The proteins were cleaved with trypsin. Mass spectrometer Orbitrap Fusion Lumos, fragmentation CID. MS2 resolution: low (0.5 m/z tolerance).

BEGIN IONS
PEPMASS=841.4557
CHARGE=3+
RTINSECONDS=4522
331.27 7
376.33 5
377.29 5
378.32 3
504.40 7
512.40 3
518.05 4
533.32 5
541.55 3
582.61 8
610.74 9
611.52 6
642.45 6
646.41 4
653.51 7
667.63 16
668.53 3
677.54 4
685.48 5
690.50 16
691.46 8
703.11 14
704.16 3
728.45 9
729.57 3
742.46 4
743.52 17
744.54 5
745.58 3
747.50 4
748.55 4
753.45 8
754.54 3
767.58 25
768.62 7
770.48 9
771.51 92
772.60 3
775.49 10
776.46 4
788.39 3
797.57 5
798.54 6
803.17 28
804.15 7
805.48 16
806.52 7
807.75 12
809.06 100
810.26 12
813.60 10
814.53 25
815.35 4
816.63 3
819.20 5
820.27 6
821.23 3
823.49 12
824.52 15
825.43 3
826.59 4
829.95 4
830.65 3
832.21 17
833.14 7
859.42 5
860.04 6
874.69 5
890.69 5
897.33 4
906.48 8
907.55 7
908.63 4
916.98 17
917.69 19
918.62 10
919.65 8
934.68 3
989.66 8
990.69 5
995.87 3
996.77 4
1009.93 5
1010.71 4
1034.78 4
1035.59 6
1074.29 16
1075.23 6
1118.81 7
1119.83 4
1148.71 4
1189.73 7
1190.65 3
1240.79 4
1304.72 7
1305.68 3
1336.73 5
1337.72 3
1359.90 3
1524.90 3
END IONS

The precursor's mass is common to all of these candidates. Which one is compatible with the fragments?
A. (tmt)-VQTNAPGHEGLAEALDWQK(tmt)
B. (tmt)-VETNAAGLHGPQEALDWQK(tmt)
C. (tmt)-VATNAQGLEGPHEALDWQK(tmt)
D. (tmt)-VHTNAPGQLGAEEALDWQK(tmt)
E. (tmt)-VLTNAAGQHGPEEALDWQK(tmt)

A

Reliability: almost certain, 99%
Explained peaks: {"y1": 376.33, "y2": 504.40, "y3": 690.50, "y4": 805.48, "y6": 989.66, "y7": 1118.81, "y8": 1189.73, "y10": 1359.90, "y12²⁺": 813.60, "y14²⁺": 890.69, "b5": 743.52, "b9²⁺": 582.61, "b10²⁺": 610.74, "b11²⁺": 667.63, "b12²⁺": 703.11, "b13²⁺": 767.58, "b14²⁺": 803.17, "b18²⁺": 1074.29, "b6-NH3": 823.49, "b16²⁺ or y15-H2O²⁺": 916.98, "y3+i": 691.46, "b5+i": 744.54, "y4+i": 806.52, "y6+i": 990.69, "y7+i": 1119.83, "y8+i": 1190.65}